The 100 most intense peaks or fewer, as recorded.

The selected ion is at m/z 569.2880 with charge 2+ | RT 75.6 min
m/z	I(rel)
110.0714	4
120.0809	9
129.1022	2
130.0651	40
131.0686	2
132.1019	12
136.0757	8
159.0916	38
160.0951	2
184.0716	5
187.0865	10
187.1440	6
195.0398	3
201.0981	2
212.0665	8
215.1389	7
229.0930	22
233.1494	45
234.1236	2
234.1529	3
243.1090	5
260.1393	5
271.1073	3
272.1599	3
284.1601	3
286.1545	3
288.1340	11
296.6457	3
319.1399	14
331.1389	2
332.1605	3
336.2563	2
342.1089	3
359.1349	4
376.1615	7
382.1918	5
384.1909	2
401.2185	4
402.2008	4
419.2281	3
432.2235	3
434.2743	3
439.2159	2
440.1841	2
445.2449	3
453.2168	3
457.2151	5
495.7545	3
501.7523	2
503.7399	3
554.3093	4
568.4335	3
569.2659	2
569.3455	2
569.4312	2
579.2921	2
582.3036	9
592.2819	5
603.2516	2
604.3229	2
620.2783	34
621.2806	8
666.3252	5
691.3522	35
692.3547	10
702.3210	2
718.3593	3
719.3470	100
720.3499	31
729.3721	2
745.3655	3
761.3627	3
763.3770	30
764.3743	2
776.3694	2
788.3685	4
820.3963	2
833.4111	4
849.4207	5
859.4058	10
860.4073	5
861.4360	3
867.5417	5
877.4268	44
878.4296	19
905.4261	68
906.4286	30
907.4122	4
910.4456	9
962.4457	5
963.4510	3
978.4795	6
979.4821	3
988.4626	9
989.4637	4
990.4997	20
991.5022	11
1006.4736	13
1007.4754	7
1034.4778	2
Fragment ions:
* 132.1019 = y1
* 233.1494 = y2
* 419.2281 = y3
* 457.2151 = b4
* 620.2783 = b5
* 719.3470 = b6
* 905.4261 = b7
* 453.2168 = b7++
* 1006.4736 = b8
* 503.7399 = b8++
* 215.1389 = y2-H2O
* 401.2185 = y3-H2O
* 849.4207 = y7-NH3
* 440.1841 = b4-NH3
* 603.2516 = b5-NH3
* 702.3210 = b6-NH3
* 988.4626 = b8-H2O
* 592.2819 = a5
* 691.3522 = a6
* 877.4268 = a7
* 978.4795 = a8
* 260.1393 = internal WT-CO
* 286.1545 = internal VW
* 288.1340 = internal WT
* 136.0757 = imm Y
* 159.0916 = imm W
* 160.0951 = imm W M+1
* 234.1529 = y2 M+1
* 621.2806 = b5 M+1
* 692.3547 = a6 M+1
* 720.3499 = b6 M+1
* 878.4296 = a7 M+1
* 906.4286 = b7 M+1
* 979.4821 = a8 M+1
* 989.4637 = b8-H2O M+1
* 1007.4754 = b8 M+1
Best match: DRNAYVWTL - 0.99
Chemical formula: C52H76N14O15 | Calculated mass: 1136.5615 Da | Precursor error: -0.0 ppm | Explained intensity: 62% | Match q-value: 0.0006 | Source protein: Actin-related protein 2/3 complex subunit 1B (ARPC1B, O15143) | Protein's organism: Homo sapiens | Neutral mass: 1136.561 Da

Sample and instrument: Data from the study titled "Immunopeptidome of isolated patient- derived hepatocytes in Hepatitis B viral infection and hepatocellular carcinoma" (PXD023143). Sample: Homo sapiens. Recorded for this sample: extract: HLA-I bound peptides (immunoprecipitation). Protease treatment was omitted before the peptides were measured. Measured on Orbitrap Fusion Lumos (HCD).